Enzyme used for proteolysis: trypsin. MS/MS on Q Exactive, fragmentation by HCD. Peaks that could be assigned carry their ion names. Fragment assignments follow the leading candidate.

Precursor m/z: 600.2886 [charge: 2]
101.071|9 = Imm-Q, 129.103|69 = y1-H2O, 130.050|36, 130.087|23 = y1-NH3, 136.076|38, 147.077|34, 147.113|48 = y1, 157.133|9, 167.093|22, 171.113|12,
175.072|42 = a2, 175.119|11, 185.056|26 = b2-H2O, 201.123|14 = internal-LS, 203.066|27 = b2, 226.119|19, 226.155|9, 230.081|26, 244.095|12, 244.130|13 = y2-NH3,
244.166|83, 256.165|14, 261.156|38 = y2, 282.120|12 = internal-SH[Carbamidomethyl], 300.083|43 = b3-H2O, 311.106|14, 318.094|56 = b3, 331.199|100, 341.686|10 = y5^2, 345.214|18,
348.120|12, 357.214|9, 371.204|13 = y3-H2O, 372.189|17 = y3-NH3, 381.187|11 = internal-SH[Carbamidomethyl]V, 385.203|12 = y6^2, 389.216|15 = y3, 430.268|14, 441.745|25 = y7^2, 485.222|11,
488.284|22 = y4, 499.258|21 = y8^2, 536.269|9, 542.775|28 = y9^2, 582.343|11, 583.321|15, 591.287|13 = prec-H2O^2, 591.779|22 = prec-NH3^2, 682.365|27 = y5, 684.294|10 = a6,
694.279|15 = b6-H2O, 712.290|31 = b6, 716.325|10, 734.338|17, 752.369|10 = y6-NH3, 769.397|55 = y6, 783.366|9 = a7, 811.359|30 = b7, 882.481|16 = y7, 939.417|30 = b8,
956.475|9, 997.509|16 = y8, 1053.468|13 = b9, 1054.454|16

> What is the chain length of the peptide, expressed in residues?
10 residues in total.

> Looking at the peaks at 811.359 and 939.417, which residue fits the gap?
Subtraction gives 128.058, which matches the residue mass of glutamine (Q) (128.059).

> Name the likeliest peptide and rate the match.
DSDLSH[Carbamidomethyl]VQNK (confidence 90%)

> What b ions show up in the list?
b2, b3, b6, b7, b8 and b9.

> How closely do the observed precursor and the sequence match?
theoretical_mz=600.2862; error=+4.0 ppm.

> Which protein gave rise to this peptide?
Heterogeneous nuclear ribonucleoprotein Q (SYNCRIP, O60506, Homo sapiens), residues 82 to 91 (not unique: other genes encoding it, 9).

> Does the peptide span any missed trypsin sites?
Missed sites: 0.